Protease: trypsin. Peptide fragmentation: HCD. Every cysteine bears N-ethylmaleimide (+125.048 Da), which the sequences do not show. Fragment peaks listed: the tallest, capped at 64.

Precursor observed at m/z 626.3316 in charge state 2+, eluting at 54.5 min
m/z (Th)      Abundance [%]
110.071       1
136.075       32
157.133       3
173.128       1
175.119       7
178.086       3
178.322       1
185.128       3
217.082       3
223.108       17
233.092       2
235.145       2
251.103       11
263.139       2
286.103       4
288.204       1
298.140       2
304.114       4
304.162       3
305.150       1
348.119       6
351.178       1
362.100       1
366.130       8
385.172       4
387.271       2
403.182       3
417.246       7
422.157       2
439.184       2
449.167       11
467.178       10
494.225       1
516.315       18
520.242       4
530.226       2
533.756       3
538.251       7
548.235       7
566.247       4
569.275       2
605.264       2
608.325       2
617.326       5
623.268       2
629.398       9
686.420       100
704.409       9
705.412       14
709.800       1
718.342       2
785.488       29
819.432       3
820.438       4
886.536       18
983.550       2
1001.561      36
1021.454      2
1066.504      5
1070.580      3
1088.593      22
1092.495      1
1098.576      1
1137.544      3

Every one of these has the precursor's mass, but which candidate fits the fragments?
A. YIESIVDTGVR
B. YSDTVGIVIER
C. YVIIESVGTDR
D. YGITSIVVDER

Best fit: B
b and y ions matched: 2 for A, 15 for B, 3 for C and 4 for D.

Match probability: 99%
Annotation:
136.075 → imm(Y)
175.119 → y1
217.082 → internal-DT
223.108 → a2
233.092 → b2-H2O
251.103 → b2
286.103 → internal-SDT-H2O
304.114 → internal-SDT
304.162 → y2
348.119 → b3-H2O
366.130 → b3
403.182 → internal-SDTV
417.246 → y3
439.184 → a4
449.167 → b4-H2O
467.178 → b4
516.315 → y4
538.251 → a5
548.235 → b5-H2O
566.247 → b5
617.326 → prec-H2O^2
623.268 → b6
629.398 → y5
686.420 → y6
718.342 → b7-H2O
785.488 → y7
886.536 → y8
983.550 → y9-H2O
1001.561 → y9
1070.580 → y10-H2O
1088.593 → y10